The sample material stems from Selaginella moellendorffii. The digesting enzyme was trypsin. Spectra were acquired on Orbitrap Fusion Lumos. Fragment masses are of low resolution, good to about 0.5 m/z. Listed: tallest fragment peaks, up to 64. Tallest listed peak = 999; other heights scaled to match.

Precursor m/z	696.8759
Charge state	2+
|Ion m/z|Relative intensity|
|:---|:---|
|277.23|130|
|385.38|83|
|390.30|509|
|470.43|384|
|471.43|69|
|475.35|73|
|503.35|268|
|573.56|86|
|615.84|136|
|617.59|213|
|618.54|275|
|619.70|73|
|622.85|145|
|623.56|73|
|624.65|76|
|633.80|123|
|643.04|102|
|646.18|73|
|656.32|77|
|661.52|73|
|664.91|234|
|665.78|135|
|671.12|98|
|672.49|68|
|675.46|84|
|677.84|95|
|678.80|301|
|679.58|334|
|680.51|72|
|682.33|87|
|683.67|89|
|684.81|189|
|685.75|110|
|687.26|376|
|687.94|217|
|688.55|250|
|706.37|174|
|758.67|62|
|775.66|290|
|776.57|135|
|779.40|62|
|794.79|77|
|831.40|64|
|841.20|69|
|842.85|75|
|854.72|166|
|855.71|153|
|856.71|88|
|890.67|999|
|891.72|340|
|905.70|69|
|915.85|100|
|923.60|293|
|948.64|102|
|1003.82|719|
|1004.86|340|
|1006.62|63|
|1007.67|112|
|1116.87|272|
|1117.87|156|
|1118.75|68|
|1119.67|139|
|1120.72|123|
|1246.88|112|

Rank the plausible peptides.
M[Oxidation]ELIDSAFPLLK
ID confidence: 99%

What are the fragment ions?
890.67 [y8], 1003.82 [y9], 390.30 [b3], 470.43 [y4], 1004.86 [y9 isotope], 891.72 [y8 isotope], 923.60 [b8], 775.66 [y7], 618.54 [b5], 1116.87 [y10], 503.35 [b4], 687.94 [p-H2O 2+], 617.59 [y5], 1117.87 [y10 isotope], 277.23 [b2], 1246.88 [b11], 619.70 [b5 isotope], 623.56 [y11 2+], 475.35 [a4], 471.43 [y4 isotope], 905.70 [b8-H2O]

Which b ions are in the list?
b2, b3, b4, b5, b8 and b11.

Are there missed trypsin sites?
No, none.

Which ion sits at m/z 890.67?
The peak at m/z 890.67 is the ion y8, which here means the last 8 residues (DSAFPLLK), charge 1+.